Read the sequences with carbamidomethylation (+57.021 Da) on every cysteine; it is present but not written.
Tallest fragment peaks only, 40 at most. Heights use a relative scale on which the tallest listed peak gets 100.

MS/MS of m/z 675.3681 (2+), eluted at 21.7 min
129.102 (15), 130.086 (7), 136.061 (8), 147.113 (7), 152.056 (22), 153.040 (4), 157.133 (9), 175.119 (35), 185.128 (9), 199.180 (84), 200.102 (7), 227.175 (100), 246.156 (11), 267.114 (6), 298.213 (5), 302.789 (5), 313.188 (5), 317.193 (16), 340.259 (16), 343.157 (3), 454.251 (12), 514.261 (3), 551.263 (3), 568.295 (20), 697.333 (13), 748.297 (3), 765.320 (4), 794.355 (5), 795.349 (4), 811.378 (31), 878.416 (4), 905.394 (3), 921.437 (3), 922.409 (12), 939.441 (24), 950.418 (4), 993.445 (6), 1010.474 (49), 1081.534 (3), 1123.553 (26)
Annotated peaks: 157.133 [internal LA-CO], 175.119 [y1], 185.128 [internal LA], 199.180 [a2], 200.102 [internal AQ], 227.175 [b2], 246.156 [y2], 298.213 [internal LLA], 313.188 [internal LAQ], 317.193 [y3], 340.259 [b3], 454.251 [y4], 551.263 [y5-NH3], 568.295 [y5], 697.333 [y6], 794.355 [y7-NH3], 811.378 [y7], 921.437 [y8-H2O], 922.409 [y8-NH3], 939.441 [y8], 993.445 [y9-NH3], 1010.474 [y9], 1123.553 [y10]
Rank 1: ILLAQNENHAAR
Certainty: 0.99
Runners-up: -
Monoisotopic mass: 1348.7211 Da; Precursor mass error: +0.4 ppm; Matched intensity: 83%; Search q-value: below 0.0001; From protein: Porphyrin biosynthesis protein (hemY, B4F1X0); Organism: Proteus mirabilis; Order not fixed by the main ion series: none

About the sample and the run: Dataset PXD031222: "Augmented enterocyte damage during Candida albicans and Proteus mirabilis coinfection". The study covers Candida albicans and Proteus mirabilis HI4320. Recorded for this sample: strain: HI4320; medium: KBM cell culture medium; treatment: none (unconditioned medium); time: 5 h. Peptides were produced with trypsin as the protease. The data come from Q Exactive HF.